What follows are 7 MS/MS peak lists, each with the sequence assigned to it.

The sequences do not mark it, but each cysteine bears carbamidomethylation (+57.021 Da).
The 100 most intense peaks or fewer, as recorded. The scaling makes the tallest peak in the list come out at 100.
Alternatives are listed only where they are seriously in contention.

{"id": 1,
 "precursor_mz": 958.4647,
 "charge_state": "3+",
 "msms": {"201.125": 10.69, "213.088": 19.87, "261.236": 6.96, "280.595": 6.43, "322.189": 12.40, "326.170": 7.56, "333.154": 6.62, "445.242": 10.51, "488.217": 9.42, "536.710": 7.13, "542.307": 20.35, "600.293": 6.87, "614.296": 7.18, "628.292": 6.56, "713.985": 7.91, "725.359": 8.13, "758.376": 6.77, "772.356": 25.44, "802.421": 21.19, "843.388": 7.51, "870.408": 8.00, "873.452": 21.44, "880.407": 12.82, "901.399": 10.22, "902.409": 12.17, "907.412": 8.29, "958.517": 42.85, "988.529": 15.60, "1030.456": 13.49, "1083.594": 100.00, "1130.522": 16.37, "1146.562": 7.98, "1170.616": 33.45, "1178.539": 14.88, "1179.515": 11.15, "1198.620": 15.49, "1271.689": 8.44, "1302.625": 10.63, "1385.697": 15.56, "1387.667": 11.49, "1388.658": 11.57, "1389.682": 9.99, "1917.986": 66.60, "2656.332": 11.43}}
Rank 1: LPDFQDSIFDYFNTSPLAHELTFR
ID confidence: 90%
Calculated monoisotopic mass: 2872.3708 Da
Bond coverage: 9 of 23
Annotation: 322.189 y2, 326.170 b3, 488.217 internal-PDFQ, 542.307 y9++, 758.376 y13-NH3++, 802.421 y6, 873.452 y7, 1083.594 y9, 1170.616 y10, 1178.539 b10, 1271.689 y11, 1385.697 y12

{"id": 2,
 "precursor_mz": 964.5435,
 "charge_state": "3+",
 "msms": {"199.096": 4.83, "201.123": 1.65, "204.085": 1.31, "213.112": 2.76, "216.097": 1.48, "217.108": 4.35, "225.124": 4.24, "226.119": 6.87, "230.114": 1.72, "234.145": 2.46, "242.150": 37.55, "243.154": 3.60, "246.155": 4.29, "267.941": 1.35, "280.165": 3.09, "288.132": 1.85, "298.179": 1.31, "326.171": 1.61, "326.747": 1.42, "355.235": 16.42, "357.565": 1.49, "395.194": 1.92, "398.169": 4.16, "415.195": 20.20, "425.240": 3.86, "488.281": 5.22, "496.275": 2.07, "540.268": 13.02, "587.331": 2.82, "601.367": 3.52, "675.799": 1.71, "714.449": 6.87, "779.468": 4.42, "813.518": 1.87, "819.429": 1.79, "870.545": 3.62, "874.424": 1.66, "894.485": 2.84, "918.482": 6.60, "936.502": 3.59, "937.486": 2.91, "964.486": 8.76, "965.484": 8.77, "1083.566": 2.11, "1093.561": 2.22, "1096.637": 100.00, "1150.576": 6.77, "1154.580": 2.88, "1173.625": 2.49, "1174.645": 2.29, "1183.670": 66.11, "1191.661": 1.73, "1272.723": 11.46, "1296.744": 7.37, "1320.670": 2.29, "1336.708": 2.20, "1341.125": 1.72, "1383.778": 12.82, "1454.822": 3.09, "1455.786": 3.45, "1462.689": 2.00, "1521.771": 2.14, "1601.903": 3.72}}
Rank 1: IQIPLDVDPVTVFASLSPEGVLIIEAR
ID confidence: 99%
Calculated monoisotopic mass: 2890.6056 Da
Bond coverage: 17 of 26
Annotation: 201.123 internal-VT, 225.124 b2-NH3, 242.150 b2, 243.154 b2 isotope, 246.155 y2, 280.165 internal-PVT-H2O, 298.179 internal-PVT, 326.171 internal-PLD, 355.235 b3, 425.240 internal-PLDV, 488.281 y4, 496.275 internal-PEGVL, 540.268 internal-PLDVD, 601.367 y5, 714.449 y6, 779.468 b7, 813.518 y7, 870.545 y8, 894.485 b8, 1096.637 y10, 1174.645 b11-NH3, 1183.670 y11, 1191.661 b11, 1272.723 b12-H2O, 1296.744 y12, 1383.778 y13, 1454.822 y14, 1601.903 y15

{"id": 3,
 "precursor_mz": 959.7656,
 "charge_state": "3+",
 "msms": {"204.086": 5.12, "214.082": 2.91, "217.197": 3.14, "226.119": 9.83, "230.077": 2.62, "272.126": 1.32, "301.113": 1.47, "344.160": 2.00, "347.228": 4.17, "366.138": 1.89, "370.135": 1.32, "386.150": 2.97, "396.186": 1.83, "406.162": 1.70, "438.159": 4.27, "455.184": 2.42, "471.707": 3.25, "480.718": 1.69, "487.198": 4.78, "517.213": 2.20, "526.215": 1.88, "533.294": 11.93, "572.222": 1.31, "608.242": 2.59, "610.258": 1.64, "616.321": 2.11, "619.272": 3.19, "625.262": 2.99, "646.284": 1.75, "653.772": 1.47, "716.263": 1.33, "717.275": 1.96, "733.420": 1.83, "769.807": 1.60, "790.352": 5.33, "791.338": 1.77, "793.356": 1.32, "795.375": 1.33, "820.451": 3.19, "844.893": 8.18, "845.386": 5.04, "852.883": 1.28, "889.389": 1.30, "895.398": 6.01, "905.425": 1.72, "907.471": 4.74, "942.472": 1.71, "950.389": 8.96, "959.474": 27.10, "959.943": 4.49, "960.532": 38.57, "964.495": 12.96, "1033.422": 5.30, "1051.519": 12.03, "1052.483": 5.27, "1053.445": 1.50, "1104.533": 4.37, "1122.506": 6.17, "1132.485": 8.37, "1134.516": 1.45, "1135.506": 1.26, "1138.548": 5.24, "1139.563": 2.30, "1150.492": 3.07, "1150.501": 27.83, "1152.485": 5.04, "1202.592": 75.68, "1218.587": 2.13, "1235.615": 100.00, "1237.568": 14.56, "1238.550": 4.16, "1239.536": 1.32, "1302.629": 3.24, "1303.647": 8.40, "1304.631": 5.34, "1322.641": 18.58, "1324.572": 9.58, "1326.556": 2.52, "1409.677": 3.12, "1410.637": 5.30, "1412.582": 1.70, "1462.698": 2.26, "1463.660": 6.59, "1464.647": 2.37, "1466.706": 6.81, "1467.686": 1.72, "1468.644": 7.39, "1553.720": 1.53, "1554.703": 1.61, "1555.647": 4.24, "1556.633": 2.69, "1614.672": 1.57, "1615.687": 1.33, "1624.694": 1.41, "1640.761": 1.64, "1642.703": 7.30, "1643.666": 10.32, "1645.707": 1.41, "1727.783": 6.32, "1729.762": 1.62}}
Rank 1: RLSECSGCTVSSSGSSPSSGSSSIGETVK
ID confidence: 99%
Calculated monoisotopic mass: 2876.2764 Da
Bond coverage: 18 of 28
Annotation: 272.126 internal-SSP, 347.228 y3, 517.213 b9-H2O++, 526.215 b9++, 533.294 y5, 610.258 b11-H2O++, 619.272 b11++, 653.772 b12-H2O++, 733.420 y7, 769.807 b15-NH3++, 790.352 b7, 820.451 y8, 905.425 y20-NH3++, 907.471 y9, 950.389 b8, 964.495 y10, 1033.422 b9-H2O, 1051.519 y11, 1122.506 a10, 1132.485 b10-H2O, 1138.548 y12, 1150.501 b10, 1218.587 y13-NH3, 1235.615 y13, 1304.631 y14-H2O, 1322.641 y14, 1324.572 b12, 1409.677 y15, 1466.706 y16, 1468.644 b14, 1553.720 y17, 1555.647 b15, 1624.694 b16-H2O, 1640.761 y18, 1642.703 b16, 1727.783 y19

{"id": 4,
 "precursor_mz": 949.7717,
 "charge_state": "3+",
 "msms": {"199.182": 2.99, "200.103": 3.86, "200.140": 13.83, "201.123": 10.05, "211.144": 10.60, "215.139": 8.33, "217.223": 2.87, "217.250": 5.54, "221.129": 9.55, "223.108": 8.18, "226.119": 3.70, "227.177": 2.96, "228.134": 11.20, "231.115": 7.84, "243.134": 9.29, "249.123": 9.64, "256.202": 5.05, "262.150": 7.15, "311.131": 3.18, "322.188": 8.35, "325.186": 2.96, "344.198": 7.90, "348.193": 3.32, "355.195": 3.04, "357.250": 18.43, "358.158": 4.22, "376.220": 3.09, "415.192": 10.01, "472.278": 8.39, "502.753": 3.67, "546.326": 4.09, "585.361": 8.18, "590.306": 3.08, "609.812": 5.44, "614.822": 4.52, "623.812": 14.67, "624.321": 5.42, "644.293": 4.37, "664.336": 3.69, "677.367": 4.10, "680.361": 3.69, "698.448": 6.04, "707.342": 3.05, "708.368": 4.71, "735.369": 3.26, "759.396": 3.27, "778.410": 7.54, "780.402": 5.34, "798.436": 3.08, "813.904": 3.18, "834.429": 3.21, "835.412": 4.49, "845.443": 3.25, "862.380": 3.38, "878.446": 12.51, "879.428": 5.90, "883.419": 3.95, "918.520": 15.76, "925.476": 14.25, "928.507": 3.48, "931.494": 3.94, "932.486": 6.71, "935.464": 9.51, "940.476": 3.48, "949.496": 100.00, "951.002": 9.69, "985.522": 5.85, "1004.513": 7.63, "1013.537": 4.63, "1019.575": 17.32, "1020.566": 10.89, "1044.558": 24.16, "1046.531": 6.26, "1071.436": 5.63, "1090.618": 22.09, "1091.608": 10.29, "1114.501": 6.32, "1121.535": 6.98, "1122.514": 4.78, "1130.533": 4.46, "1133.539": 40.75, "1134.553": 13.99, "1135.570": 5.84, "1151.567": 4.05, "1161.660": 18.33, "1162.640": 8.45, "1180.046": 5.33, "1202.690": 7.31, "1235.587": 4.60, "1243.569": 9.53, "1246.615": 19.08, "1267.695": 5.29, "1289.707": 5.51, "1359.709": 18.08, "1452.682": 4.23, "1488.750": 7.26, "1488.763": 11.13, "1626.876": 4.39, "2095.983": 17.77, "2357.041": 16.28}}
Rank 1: FTLEDFSDEGTHDSDLLFTMGLSAAK
ID confidence: 90%
Calculated monoisotopic mass: 2846.2957 Da
Bond coverage: 9 of 25
Annotation: 200.140 y2-H2O, 201.123 y2-NH3, 221.129 a2, 231.115 b2-H2O, 249.123 b2, 344.198 b3-H2O, 376.220 y4, 472.278 y5-NH3, 546.326 y6, 677.367 y7, 778.410 y8, 925.476 y9, 1121.535 y21++, 1243.569 y23++, 2357.041 y22

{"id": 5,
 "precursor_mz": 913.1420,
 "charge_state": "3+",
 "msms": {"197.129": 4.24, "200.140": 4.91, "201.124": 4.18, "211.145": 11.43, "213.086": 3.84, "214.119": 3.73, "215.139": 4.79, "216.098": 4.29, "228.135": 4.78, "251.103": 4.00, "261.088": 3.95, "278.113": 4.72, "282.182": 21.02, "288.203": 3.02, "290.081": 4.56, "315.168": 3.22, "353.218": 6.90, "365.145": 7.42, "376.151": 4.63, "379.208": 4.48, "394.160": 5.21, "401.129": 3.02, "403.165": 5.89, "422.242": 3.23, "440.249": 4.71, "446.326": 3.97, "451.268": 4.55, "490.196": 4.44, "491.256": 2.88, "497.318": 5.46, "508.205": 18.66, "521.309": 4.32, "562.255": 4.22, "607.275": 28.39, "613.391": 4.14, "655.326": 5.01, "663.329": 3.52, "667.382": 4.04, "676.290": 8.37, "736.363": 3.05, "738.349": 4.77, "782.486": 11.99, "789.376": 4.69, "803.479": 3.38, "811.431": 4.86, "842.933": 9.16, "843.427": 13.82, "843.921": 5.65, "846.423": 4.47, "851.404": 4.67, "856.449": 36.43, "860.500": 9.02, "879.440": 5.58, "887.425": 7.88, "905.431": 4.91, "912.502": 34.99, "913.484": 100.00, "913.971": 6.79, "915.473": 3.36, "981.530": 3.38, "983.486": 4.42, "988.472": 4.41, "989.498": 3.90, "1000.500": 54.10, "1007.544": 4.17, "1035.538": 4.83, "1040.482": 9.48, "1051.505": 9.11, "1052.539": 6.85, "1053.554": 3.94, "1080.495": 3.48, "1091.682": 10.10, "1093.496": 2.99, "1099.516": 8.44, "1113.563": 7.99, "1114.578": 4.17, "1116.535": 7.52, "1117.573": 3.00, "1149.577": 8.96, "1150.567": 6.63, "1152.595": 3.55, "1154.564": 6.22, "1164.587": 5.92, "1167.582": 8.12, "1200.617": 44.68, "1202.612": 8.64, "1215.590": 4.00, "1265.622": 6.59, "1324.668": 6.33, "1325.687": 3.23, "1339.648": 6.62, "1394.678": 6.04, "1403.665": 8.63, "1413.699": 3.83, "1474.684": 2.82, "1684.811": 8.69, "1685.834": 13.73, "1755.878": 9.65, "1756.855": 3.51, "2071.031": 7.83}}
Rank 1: PLAASVQSQVAPLAGMVQTHVEDM(ox)IK picked at isotope +1
ID confidence: 90%
Calculated monoisotopic mass: 2735.3986 Da
Bond coverage: 13 of 25
Annotation: 211.145 b2, 282.182 b3, 353.218 b4, 422.242 b5-H2O, 440.249 b5, 521.309 b6-H2O, 667.382 b7, 842.933 y15++, 843.427 y15++ isotope, 843.921 y15++ 2nd isotope, 887.425 y7, 981.530 b10, 983.486 y18-NH3++, 988.472 y8, 1035.538 y19++, 1052.539 y9-CH4SO, 1099.516 y9-NH3, 1116.535 y9, 1215.590 y10, 1403.665 y12, 1474.684 y13, 1684.811 y15, 1755.878 y16

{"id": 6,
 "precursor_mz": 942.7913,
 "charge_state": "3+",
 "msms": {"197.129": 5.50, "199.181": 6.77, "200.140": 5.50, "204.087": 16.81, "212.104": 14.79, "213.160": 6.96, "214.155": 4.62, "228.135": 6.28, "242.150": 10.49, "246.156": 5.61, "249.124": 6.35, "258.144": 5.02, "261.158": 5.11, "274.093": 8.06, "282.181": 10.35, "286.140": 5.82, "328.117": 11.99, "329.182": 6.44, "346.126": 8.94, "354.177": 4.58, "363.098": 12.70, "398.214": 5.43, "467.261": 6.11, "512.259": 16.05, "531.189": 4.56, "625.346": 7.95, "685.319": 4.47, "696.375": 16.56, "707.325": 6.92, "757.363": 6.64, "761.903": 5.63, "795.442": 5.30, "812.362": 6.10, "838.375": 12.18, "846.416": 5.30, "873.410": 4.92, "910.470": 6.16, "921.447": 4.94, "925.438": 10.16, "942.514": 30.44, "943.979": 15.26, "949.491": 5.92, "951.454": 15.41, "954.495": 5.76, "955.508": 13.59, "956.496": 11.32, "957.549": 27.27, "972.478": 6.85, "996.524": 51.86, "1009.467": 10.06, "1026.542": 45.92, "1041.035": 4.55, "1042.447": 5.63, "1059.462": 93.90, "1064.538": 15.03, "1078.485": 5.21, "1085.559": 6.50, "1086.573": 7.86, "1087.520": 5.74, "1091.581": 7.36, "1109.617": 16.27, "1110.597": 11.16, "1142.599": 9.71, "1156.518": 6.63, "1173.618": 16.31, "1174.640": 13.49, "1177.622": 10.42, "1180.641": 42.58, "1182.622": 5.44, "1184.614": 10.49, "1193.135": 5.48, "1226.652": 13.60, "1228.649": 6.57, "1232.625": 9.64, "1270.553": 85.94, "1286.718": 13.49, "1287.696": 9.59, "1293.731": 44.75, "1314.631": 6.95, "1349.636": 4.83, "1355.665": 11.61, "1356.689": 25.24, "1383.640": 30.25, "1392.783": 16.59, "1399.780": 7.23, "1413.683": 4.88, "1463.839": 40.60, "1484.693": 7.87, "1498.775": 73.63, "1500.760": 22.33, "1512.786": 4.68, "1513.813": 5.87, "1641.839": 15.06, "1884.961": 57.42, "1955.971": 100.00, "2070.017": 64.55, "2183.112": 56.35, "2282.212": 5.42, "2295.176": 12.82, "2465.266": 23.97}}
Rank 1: SDCPALLNPTCVPSHLLLMCCVLR
ID confidence: 90%
Calculated monoisotopic mass: 2825.3519 Da
Bond coverage: 11 of 23
Annotation: 282.181 internal-PAL, 354.177 y5++, 363.098 b3, 531.189 b5, 707.325 y5, 757.363 b7, 838.375 y6, 873.410 b16-NH3++, 921.447 y15-NH3++, 951.454 y7, 1064.538 y8, 1177.622 y9, 1232.625 y21++, 1413.683 prec++, 1498.775 y12, 1955.971 y16, 2070.017 y17, 2183.112 y18

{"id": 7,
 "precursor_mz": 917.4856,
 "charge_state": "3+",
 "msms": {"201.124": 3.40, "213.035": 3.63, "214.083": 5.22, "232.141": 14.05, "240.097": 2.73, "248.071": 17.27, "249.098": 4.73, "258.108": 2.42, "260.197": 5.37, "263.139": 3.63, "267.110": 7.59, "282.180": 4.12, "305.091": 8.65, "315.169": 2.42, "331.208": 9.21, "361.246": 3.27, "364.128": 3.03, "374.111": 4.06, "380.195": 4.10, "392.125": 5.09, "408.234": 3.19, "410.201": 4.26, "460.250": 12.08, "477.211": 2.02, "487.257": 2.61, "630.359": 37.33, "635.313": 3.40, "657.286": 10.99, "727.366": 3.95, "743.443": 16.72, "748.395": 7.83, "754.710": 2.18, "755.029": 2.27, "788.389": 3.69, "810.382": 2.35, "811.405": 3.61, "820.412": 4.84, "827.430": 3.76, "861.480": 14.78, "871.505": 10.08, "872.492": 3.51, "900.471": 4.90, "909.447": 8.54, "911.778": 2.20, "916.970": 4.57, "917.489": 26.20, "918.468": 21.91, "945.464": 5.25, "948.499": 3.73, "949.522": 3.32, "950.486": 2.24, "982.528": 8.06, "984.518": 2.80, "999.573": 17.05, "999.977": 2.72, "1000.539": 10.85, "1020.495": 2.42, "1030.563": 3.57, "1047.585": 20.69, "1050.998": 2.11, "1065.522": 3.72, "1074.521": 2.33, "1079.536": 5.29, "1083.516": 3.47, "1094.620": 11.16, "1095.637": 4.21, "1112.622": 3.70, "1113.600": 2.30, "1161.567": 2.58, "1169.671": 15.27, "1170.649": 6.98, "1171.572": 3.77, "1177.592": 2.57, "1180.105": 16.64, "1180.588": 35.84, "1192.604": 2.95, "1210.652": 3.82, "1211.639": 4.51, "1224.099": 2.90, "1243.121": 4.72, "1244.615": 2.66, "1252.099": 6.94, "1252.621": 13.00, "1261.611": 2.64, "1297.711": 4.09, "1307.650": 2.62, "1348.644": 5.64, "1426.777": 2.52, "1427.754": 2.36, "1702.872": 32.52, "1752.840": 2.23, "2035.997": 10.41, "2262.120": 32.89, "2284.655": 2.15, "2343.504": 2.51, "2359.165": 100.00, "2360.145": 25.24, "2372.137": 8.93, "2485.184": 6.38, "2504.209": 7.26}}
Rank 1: KGSQSFLLSVYNEQGIQQLGLEVGR
ID confidence: 99%
Calculated monoisotopic mass: 2749.4399 Da
Bond coverage: 17 of 24
Annotation: 232.141 y2, 331.208 y3, 460.250 y4, 630.359 y6, 635.313 b6, 727.366 b13++, 743.443 y7, 748.395 b7, 811.405 b15-NH3++, 861.480 b8, 871.505 y8, 917.489 prec+++, 948.499 b9, 982.528 y9-NH3, 999.573 y9, 1030.563 b10-NH3, 1047.585 b10, 1094.620 y10-H2O, 1112.622 y10, 1169.671 y11, 1210.652 b11, 1297.711 y12, 1307.650 b12-NH3, 1426.777 y13

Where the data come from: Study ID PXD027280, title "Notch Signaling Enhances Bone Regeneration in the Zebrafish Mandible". The biological source of the sample is Danio rerio. The study asks how Notch signaling affects bone regeneration after mandibular injury in zebrafish, using pharmacological Notch inhibition and conditional transgenic Notch stimulation. Proteomics of the regenerating mandible tissue was used to examine how Notch shapes the metabolic landscape of the callus. Homogenized mandible tissue protein (200 µg) digested by FASP with LysC and trypsin, C18 desalted; nanoUPLC 180 min reversed-phase gradient on Q Exactive HF, positive ESI, Top15 data-dependent HCD. Proteins were digested with trypsin. What were the spectra measured on? Q Exactive HF. Processing: isotope clusters collapsed and converted to charge 1; other peaks left as measured.